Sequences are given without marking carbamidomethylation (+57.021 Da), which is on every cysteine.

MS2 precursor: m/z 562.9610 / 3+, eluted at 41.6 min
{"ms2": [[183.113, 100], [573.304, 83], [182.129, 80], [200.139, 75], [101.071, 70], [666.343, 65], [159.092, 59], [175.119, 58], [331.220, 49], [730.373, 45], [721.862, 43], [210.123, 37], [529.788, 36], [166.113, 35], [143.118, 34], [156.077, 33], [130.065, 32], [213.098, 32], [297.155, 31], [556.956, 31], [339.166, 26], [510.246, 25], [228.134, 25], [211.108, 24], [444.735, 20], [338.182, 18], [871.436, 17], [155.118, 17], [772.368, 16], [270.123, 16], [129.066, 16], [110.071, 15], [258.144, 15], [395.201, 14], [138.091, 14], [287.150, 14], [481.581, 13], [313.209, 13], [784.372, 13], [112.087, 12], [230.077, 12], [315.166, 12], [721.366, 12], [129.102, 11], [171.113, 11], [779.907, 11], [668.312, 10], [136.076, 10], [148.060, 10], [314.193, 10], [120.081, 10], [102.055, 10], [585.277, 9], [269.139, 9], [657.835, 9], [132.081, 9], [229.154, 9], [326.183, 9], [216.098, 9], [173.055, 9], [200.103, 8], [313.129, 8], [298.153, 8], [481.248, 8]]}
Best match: QVQWSGIVSQAGDRR
ID confidence: 0.99
Formula: C71H115N25O23; From protein: Purine nucleoside phosphorylase (Synpcc7942_0346, Q31RE1); Taxon: Synechococcus elongatus; Observed mass: 1685.861 Da; Order not fixed by the main ion series: G6-I7, S9-D13
Peaks accounted for:
175.119	y1
331.220	y2
166.113	y2++
395.201	y7++
444.735	y8++
529.788	y10++
573.304	y11++
666.343	y12++
730.373	y13++
779.907	y14++
228.134	b2
313.209	y2-H2O
314.193	y2-NH3
772.368	y7-NH3
871.436	y8-NH3
657.835	y12-NH3++
721.366	y13-H2O++
721.862	y13-NH3++
210.123	b2-H2O
211.108	b2-NH3
338.182	b3-H2O
339.166	b3-NH3
668.312	b6-H2O
101.071	a1
200.139	a2
556.956	parent-H2O+++
129.066	internal AG
143.118	internal GI-CO
171.113	internal GI
173.055	internal GD
200.103	internal QA
216.098	internal SQ
258.144	internal SGI
297.155	internal VSQ-H2O
315.166	internal VSQ
112.087	imm R-NH3
159.092	imm W

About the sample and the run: Sample organism: Synechococcus elongatus PCC 7942 = FACHB-805. Sample details: strain: PCC 7942; material: isolated thylakoid membranes; genotype: wild type; medium: BG11; treatment: growth light (40 µmol photons m-2 s-1); time: 14 days. Enzyme used for proteolysis: trypsin. The data come from Q Exactive.